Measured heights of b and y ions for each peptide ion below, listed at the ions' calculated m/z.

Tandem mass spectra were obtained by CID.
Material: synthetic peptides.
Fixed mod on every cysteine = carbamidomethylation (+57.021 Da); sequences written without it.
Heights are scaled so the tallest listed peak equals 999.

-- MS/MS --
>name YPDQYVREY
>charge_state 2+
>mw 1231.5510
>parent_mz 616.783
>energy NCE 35
Mass	Abundance	assignment
182.081	7	y1
261.123	44	b2
311.124	8	y2
365.182	1	y5(2+)
376.150	87	b3
429.211	6	y6(2+)
461.725	45	b7(2+)
467.225	284	y3
504.209	84	b4
526.246	179	b8(2+)
535.251	999	y8(2+)
566.293	246	y4
667.272	37	b5
729.357	347	y5
766.341	48	b6
857.415	201	y6
922.442	45	b7
972.442	330	y7
1051.484	24	b8
1069.495	97	y8

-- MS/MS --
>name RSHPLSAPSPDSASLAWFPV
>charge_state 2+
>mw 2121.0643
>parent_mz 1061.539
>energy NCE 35
Mass	Abundance	assignment
362.207	260	y3
381.199	214	b3
478.252	53	b4
548.287	82	y4
573.289	51	b11(2+)
591.336	220	b5
619.324	67	y5
652.323	68	b13(2+)
678.368	203	b6
695.839	36	b14(2+)
732.408	108	y6
749.405	870	b7
787.900	999	b16(2+)
819.440	89	y7
846.458	152	b8
890.477	338	y8
933.490	512	b9
977.509	222	y9
983.489	97	y19(2+)
1003.000	192	b19(2+)
1092.536	21	y10
1145.570	483	b11
1189.589	105	y11
1232.602	62	b12
1276.621	33	y12
1303.639	168	b13
1373.674	364	y13
1390.671	82	b14
1444.711	44	y14
1503.755	201	b15
1574.792	293	b16
1644.827	26	y16
1741.880	73	y17
1760.871	177	b17
1878.938	23	y18

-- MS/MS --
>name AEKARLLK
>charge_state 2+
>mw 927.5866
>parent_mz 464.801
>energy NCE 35
Mass	Abundance	assignment
147.113	167	y1
201.087	166	b2
260.197	150	y2
265.195	24	y4(2+)
300.713	24	y5(2+)
329.182	15	b3
335.206	76	b6(2+)
364.761	744	y6(2+)
373.281	999	y3
391.748	103	b7(2+)
400.219	254	b4
429.282	246	y7(2+)
529.382	131	y4
556.320	41	b5
600.419	241	y5
728.514	460	y6
782.488	374	b7
857.557	25	y7

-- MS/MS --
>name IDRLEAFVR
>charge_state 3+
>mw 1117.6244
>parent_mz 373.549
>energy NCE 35
Mass	Abundance	assignment
175.119	110	y1
193.113	24	b3(2+)
211.132	269	y3(2+)
229.118	128	b2
246.650	295	y4(2+)
249.655	74	b4(2+)
274.187	678	y2
311.171	9	y5(2+)
314.177	825	b5(2+)
349.695	379	b6(2+)
367.713	19	y6(2+)
385.219	76	b3
421.256	887	y3
423.229	124	b7(2+)
445.764	635	y7(2+)
492.293	999	y4
498.303	100	b4
621.336	77	y5
627.346	262	b5
698.383	172	b6
734.420	13	y6
845.452	11	b7